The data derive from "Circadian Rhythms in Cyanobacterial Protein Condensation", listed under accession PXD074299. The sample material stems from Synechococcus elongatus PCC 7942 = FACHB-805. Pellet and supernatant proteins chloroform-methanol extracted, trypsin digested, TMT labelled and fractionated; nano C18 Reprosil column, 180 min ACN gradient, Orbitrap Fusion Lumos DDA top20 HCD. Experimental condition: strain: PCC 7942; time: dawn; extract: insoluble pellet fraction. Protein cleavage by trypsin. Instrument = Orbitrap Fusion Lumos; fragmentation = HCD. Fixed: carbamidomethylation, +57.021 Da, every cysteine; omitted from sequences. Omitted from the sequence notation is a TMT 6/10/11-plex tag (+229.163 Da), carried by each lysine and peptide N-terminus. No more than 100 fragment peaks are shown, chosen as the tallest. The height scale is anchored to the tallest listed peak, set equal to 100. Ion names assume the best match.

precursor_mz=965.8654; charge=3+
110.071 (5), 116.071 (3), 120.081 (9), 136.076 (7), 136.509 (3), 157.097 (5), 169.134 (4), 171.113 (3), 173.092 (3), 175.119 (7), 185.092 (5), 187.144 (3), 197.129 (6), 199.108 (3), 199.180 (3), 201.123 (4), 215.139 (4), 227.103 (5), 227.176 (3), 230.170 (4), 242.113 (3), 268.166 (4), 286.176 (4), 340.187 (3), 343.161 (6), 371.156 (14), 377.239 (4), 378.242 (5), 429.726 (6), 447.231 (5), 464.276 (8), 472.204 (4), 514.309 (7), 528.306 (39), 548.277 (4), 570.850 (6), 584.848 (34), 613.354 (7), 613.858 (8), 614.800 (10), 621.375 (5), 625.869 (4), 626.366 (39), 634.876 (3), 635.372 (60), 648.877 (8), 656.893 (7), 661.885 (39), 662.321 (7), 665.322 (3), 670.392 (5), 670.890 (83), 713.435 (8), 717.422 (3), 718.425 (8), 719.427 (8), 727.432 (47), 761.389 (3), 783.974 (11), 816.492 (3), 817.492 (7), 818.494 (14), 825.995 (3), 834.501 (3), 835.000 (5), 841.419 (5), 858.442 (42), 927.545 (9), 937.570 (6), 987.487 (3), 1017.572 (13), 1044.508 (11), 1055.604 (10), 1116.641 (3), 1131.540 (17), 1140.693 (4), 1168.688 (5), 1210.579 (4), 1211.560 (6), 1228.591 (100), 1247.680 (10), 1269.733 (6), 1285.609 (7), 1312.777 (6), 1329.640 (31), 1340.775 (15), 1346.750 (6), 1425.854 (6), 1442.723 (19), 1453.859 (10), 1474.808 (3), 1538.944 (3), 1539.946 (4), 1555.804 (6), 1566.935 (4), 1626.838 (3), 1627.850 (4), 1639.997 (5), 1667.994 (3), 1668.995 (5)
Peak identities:
1228.591,y(12)
670.890,b(10)^2
635.372,b(9)^2
727.432,b(11)^2
858.442,y(8)
626.366,b(9)-18^2
661.885,b(10)-18^2
528.306,b(7)^2
584.848,b(8)^2
1329.640,y(13)
1442.723,y(14)
1131.540,y(11)
1340.775,b(10)
371.156,int PSGE
1044.508,y(10)
783.974,b(12)^2
1453.859,b(11)
614.800,y(12)^2
1055.604,b(7)
927.545,b(6)
464.276,b(6)^2
718.425,b(11)-18^2
662.321,y(6)
175.119,y(1)
1555.804,y(15)
429.726,y(8)^2
1312.777,a(10)
1211.560,y(12)-17
197.129,int PV
343.161,int TPSG
1269.733,b(9)
1425.854,a(11)
835.000,b(13)^2 13C
1639.997,a(13)
185.092,int PS
1668.995,b(13) 13C
841.419,y(8)-17
1168.688,b(8)
227.103,int EP
447.231,y(4)
157.097,int PS-28
268.166,int LTA-18
1210.579,y(12)-18
1539.946,a(12) 13C
215.139,int LT
230.170,tag ion
169.134,int PV-28
1140.693,a(8)
286.176,int LTA
1566.935,b(12)
548.277,y(5)
1627.850,y(16) 13C
171.113,int TP-28
834.501,b(13)^2
227.176,int LL
199.108,int TP
173.092,int TA
199.180,int LL-28
761.389,y(7)
1538.944,a(12)
665.322,y(13)^2
187.144,int LT-28
987.487,y(9)
242.113,int PSG
1626.838,y(16)
1667.994,b(13)
Top candidate: RVEALEQLTALLTPSGEPVNTSANR (prob. 0.99)
Mods: only the fixed ones | Molecular formula: C121[13C]4H212N35[15N]O42 | Calculated mass: 2894.5664 Da | Cleavages seen: 17 of 24 | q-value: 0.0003 | Neutral mass: 2894.574 Da